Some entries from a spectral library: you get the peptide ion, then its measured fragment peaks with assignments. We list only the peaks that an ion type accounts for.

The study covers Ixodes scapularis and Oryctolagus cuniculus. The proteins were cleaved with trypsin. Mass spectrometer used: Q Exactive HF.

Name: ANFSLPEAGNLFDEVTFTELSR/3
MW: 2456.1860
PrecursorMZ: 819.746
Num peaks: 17
175.121 35 y1
186.089 20 b2
262.152 9 y2
298.141 10 int PEA
375.238 11 y3
402.180 10 b4-H2O
504.276 26 y4
515.261 11 b5-H2O
582.294 12 int PEAGNL
605.331 42 y5
752.397 42 y6
835.438 9 y7-H2O
853.450 100 y7
952.506 24 y8
1081.546 8 y9
1196.582 34 y10
1343.652 25 y11
Assignment confidence: probable, 90%

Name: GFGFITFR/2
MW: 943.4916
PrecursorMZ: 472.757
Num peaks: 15
86.097 14 imm L/I
120.082 66 imm F
158.093 1 y1-NH3
175.120 6 y1
177.103 100 a2
205.098 24 b2
262.120 13 b3
305.164 1 y2-NH3
322.189 3 y2
406.215 2 y3-NH3
423.238 15 y3
463.751 5 prec-H2O²⁺
536.323 15 y4
683.391 2 y5
740.413 8 y6
Assignment confidence: confident, 99%

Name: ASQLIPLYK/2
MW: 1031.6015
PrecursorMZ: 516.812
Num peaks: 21
84.045 28 imm Q-NH3
84.082 15 imm K-NH3
86.097 100 imm L/I
101.072 64 imm Q
129.103 20 y1-H2O
130.087 9 y1-NH3
131.083 17 a2
136.077 31 imm Y
141.067 6 b2-H2O
147.114 15 y1
159.078 17 b2
269.127 10 b3-H2O
287.137 11 b3
310.179 15 y2
329.186 5 int SQL
374.209 7 int PLY
400.221 8 b4
487.298 5 int IPLY
520.317 46 y4
633.401 14 y5
746.487 9 y6
Assignment confidence: confident, 99%